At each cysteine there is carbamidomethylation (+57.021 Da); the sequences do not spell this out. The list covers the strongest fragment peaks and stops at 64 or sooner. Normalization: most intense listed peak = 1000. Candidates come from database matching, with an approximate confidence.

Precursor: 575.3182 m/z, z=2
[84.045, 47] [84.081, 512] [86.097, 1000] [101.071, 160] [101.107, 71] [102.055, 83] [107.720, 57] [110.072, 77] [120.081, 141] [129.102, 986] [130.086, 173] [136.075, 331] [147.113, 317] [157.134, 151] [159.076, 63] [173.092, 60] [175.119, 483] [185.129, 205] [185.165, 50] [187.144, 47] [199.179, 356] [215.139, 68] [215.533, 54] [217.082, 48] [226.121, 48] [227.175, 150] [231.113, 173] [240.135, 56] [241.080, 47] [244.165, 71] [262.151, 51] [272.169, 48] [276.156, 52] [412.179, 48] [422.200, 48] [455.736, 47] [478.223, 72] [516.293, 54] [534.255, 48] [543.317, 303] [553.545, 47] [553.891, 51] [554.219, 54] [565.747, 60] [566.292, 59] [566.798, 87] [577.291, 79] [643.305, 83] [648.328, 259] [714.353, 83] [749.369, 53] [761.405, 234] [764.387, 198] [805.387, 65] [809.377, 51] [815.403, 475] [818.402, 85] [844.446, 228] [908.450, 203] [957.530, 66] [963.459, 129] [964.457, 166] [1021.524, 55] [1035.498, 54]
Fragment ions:
175.119: y(1)
478.223: y(4)
577.291: y(5)
648.328: y(6)
761.405: y(7)
908.450: y(8)
1021.524: y(9)
844.446: y(8)-CH4SO
957.530: y(9)-CH4SO
101.107: a(1)
543.317: p-CH4SO^2
566.798: p-NH3^2
84.081: immonium K-NH3
86.097: immonium L/I
First choice: KLM(ox)IAVTSDR, 99%
Precursor error: -0.4 ppm; Bonds covered: 7 of 9; From protein: ATP synthase subunit gamma (100115633, A0A7M6UG97); Protein's organism: Nasonia vitripennis; Measured neutral mass: 1148.622 Da; Residues whose order the peaks leave open: T7-D9

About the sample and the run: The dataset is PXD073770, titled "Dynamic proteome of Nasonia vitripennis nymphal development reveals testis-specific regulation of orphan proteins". Derived from Nasonia vitripennis. The sample was digested using trypsin. Mass spectrometer: Q Exactive HF.